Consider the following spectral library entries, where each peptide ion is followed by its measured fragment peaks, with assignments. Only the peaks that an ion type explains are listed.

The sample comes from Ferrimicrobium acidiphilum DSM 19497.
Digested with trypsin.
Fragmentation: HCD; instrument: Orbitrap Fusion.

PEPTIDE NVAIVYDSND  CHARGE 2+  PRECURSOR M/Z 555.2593
134.045 (0.120) y1+
136.076 (0.184) imm(Y)
185.055 (0.043) internal DS-H2O
185.129 (0.111) internal AI
186.124 (1.000) a2+
202.083 (0.076) internal SN
203.066 (0.106) internal DS
213.161 (0.059) internal IV
214.119 (0.929) b2+
231.061 (0.074) y2-NH3+
235.144 (0.042) internal VY-CO
248.089 (0.141) y2+
257.161 (0.055) a3+
263.138 (0.050) internal VY
279.098 (0.160) internal YD
284.197 (0.158) internal VAI
285.156 (0.722) b3+
318.094 (0.198) y3-NH3+
335.119 (0.087) y3+
366.129 (0.053) internal YDS
378.166 (0.119) internal VYD
398.241 (0.520) b4+
432.137 (0.043) y4-H2O+
433.121 (0.146) y4-NH3+
450.146 (0.070) y4+
497.310 (0.197) b5+
596.187 (0.213) y5-NH3+
613.212 (0.075) y5+
643.352 (0.056) b6-NH3+
695.256 (0.049) y6-NH3+
Estimated confidence: 0.99